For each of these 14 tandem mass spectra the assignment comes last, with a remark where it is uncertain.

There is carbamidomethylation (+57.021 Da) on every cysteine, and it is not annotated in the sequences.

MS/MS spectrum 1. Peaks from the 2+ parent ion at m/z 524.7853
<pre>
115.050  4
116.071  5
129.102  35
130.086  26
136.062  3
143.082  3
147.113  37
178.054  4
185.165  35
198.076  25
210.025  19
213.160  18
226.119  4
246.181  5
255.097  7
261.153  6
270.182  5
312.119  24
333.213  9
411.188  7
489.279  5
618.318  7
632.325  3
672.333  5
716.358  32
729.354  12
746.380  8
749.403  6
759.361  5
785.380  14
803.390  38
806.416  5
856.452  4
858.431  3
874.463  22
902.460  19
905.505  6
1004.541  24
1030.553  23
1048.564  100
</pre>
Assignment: (ac)-TRLTSDSVK, 85%; none of these, 15%
Precursor error: +0.0 ppm; Intensity explained: 57%; Protein's organism: Homo sapiens
Interpreted peaks:
a1	116.07
y1-18	129.10
y1-17	130.09
y1	147.11
y2	246.18
y3	333.21
b6	716.36
y7	749.40
b7-18	785.38
b7	803.39
a8	874.46
b8	902.46
y8	905.51
parent	1048.56

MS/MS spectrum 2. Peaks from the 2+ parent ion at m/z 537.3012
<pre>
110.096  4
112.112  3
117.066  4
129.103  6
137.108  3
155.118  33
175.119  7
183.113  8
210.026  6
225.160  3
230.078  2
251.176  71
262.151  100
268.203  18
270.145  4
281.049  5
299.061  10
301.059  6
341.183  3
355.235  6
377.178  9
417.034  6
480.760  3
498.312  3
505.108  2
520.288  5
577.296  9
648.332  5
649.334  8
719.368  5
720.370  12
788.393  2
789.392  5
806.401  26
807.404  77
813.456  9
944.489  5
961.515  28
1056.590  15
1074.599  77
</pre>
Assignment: (+26)-LKSATGSEVR, 25%; none of these, 75%
Interpreted peaks:
a1	112.11
y1	175.12
b2-17	251.18
b2	268.20
b3	355.24
y6	648.33
y7	719.37
y8-18	788.39
y8	806.40

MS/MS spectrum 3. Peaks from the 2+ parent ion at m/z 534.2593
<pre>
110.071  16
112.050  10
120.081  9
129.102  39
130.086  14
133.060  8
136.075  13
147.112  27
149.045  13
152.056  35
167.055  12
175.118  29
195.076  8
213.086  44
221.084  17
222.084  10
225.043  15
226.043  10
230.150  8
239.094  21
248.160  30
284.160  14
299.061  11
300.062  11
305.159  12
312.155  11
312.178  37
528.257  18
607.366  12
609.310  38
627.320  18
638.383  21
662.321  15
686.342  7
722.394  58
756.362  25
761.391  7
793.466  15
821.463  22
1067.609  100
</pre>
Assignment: (+26)-EGVEVTDHR, 75%; none of these, 25%
Interpreted peaks:
Imm-H	110.07
y1	175.12
b2-18	195.08
b2	213.09
a3	284.16
y5-18^2	305.16
b3	312.16
y2	312.18
y4	528.26
y5-18	609.31
y5	627.32
y6	756.36

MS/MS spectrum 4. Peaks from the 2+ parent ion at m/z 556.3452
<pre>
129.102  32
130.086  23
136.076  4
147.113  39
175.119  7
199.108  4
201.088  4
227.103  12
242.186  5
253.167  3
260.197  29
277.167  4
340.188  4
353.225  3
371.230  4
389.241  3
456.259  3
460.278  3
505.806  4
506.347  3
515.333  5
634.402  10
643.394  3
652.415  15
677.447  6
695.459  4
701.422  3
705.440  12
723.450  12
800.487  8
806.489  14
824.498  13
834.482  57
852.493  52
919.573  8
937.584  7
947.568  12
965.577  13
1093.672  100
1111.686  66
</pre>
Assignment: (ac)-LRVLQAELK, 85%; none of these, 15%
Precursor error: -0.2 ppm; Intensity explained: 71%; Protein's organism: Homo sapiens
Interpreted peaks:
y1-18	129.10
y1-17	130.09
y1	147.11
internal AE	201.09
y2-18	242.19
y2	260.20
b6-18^2	353.23
y3-18	371.23
y3	389.24
y4	460.28
b4-18	506.35
b5-18	634.40
b5	652.42
a6	695.46
y6	701.42
b6-18	705.44
b6	723.45
y7	800.49
a7	824.50
b7-18	834.48
b7	852.49
a8	937.58
b8-18	947.57
b8	965.58
parent	1111.69

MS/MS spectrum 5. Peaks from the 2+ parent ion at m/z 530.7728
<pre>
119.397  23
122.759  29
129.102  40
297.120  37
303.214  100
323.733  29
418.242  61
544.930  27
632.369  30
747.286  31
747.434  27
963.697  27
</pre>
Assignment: KPQQCDRK at M+1, 40%; none of these, 60%
Interpreted peaks:
y1-18	129.10
y2	303.21
y3	418.24

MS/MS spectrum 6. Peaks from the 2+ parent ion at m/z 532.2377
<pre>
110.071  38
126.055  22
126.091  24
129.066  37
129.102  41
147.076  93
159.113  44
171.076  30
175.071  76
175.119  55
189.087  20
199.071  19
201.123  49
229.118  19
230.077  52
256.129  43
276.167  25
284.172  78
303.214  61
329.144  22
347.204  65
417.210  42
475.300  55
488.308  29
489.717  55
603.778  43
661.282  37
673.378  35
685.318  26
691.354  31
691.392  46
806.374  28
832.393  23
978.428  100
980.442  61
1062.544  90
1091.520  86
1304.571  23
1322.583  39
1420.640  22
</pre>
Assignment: no confident match

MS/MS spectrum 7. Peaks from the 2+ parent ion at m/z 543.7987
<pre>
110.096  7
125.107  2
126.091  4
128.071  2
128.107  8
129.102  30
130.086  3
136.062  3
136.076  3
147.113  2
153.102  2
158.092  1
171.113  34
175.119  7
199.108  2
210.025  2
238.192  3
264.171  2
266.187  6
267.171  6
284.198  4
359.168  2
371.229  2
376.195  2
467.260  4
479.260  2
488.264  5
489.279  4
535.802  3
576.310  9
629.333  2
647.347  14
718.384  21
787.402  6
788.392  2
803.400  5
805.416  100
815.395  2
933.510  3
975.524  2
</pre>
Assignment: (ac)-KIAQDTVNR, 80%; none of these, 20%
Interpreted peaks:
y1-17	158.09
b1	171.11
y1	175.12
b2-18	266.19
b2-17	267.17
b2	284.20
y4	489.28
y7	803.40

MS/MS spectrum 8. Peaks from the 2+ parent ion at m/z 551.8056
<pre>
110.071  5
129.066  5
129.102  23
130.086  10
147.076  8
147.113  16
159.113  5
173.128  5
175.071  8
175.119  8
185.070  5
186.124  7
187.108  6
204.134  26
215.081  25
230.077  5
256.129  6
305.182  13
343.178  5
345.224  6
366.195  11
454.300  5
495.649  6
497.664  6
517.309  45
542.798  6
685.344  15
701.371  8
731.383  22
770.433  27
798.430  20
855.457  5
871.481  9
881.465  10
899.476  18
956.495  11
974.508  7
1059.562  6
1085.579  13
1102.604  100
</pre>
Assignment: (+26)-QTCIRIGTK, 80%; QLRDCIIGK, 5%; none of these, 15%
The fragments do not clearly separate these candidates.
Interpreted peaks under the best match:
y1-18	129.10
y1-17	130.09
y1	147.11
b2	256.13
y3	305.18
b5^2	343.18
parent-18^2	542.80
b5	685.34
a6	770.43
b6	798.43
b7	855.46
b8	956.50
parent	1102.60

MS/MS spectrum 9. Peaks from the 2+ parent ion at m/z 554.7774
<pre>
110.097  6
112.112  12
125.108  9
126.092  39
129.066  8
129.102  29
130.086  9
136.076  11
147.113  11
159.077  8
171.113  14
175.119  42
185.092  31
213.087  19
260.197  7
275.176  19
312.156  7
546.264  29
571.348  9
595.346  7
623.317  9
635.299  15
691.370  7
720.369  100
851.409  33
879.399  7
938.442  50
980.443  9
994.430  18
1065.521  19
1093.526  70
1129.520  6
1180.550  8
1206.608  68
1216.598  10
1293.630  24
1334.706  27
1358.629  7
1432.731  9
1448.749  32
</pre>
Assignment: (ac)-KSMPSFVDR, 85%; none of these, 15%
Precursor error: +1.8 ppm; Intensity explained: 32%; Protein's organism: Homo sapiens
Interpreted peaks:
b1	171.11
y1	175.12
parent-17^2	546.26
y5	623.32
y6	720.37
y7	851.41
y8	938.44

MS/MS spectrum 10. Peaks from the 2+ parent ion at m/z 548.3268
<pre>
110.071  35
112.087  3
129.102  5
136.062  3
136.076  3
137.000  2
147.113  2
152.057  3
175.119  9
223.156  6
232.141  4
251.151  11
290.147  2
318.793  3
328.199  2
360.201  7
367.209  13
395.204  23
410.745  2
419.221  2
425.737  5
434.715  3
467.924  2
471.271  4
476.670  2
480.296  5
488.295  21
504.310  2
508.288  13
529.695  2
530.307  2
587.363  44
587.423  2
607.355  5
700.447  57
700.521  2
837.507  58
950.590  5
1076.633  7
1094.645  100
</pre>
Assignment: SGLHLVKQGR at M+1, 99%
Intensity explained: 89%; Protein's organism: Homo sapiens
Interpreted peaks:
Imm-H	110.07
Imm-R-17	112.09
y1	175.12
internal LH-28	223.16
y2	232.14
internal LH	251.15
y3	360.20
a4	367.21
b4	395.20
y7-17^2	410.75
y4-17	471.27
a5	480.30
y4	488.30
y9^2	504.31
b5	508.29
y5	587.36
b6	607.36
y6	700.45
y7	837.51
y8	950.59
parent	1094.65

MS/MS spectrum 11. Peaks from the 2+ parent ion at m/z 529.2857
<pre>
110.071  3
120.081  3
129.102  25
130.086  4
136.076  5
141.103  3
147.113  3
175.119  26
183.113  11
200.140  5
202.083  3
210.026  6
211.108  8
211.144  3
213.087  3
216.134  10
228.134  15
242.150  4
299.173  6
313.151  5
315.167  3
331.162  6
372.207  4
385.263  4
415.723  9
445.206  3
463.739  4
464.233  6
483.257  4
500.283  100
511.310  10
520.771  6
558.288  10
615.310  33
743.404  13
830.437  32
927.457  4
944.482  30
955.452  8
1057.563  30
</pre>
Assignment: LNSKDPIDR, 99%
Precursor error: +0.4 ppm; Intensity explained: 80%; Protein's organism: Homo sapiens
Interpreted peaks:
y1	175.12
a2	200.14
internal NS	202.08
b2-17	211.11
internal PI	211.14
internal DP	213.09
internal SK	216.13
b2	228.13
internal SKD-18	313.15
b3	315.17
internal SKD	331.16
y6^2	372.21
y7^2	415.72
internal NSKD	445.21
y8-18^2	463.74
y8-17^2	464.23
y4-17	483.26
y4	500.28
parent-17^2	520.77
b5	558.29
y5	615.31
y6	743.40
y7	830.44
y8-17	927.46
y8	944.48
parent	1057.56

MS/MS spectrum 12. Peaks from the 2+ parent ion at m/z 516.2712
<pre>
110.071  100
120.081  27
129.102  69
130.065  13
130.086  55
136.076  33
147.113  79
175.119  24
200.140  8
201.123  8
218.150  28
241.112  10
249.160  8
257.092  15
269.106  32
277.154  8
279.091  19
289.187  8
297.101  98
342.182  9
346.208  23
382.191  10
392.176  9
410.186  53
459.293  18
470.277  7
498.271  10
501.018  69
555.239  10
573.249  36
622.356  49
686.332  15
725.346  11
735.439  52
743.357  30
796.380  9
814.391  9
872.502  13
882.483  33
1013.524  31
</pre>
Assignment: (fo)-MHLYLGAAK, 90%
Precursor error: +0.8 ppm; Intensity explained: 78%
Interpreted peaks:
Imm-H	110.07
y1-18	129.10
y1-17	130.09
Imm-Y	136.08
y1	147.11
y2-18	200.14
y2-17	201.12
y2	218.15
internal LY-28	249.16
a2	269.11
internal LY	277.15
b2-18	279.09
y3	289.19
b2	297.10
y4	346.21
a3	382.19
b3-18	392.18
b3	410.19
y5	459.29
b4-18	555.24
b4	573.25
y6	622.36
b5	686.33
b6-18	725.35
y7	735.44
b6	743.36
b7-18	796.38
b7	814.39
y8	872.50

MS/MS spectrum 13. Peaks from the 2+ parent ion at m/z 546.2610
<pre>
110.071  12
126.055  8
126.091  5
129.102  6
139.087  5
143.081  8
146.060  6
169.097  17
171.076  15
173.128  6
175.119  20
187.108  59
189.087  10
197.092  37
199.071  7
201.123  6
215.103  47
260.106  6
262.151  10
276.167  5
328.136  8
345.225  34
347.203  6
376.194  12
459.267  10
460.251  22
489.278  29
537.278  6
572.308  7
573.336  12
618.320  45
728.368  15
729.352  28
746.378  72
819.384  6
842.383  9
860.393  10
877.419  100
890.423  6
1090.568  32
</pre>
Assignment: (+26)-STMQELNSR, 85%; none of these, 15%
Precursor error: -0.2 ppm; Intensity explained: 65%; Protein's organism: Homo sapiens
Interpreted peaks:
y1	175.12
a2	187.11
b2-18	197.09
b2	215.10
internal MQ	260.11
y2	262.15
b3-18	328.14
y3	376.19
y4	489.28
y5	618.32
y6-18	728.37
y6-17	729.35
y6	746.38
y7-17	860.39
y7	877.42

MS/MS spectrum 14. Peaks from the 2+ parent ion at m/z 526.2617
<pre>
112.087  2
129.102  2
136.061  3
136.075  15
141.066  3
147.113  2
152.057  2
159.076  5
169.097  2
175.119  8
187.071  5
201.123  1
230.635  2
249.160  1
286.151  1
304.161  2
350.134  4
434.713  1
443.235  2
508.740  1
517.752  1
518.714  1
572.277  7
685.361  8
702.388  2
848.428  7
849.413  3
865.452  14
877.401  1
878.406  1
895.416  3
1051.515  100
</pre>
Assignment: GEYLERER, 98%
Precursor error: -0.5 ppm; Intensity explained: 88%; Protein's organism: Homo sapiens
Interpreted peaks:
Imm-R-17	112.09
Imm-Y	136.08
a2	159.08
y1	175.12
b2	187.07
y2-18	286.15
y2	304.16
b3	350.13
y3-17	443.24
parent-17^2	517.75
y4-17	572.28
y5-17	685.36
y5	702.39
y6-17	848.43
a7	849.41
y6	865.45
b7	877.40
parent	1051.52

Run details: The sample was taken from Homo sapiens. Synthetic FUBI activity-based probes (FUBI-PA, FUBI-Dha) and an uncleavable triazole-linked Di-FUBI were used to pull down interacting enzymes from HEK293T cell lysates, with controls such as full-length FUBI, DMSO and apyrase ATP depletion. Cleavage enzyme: trypsin. Recorded on Orbitrap Exploris 480. Fragment m/z values are singly charged equivalents where a charge could be assigned, and as recorded otherwise.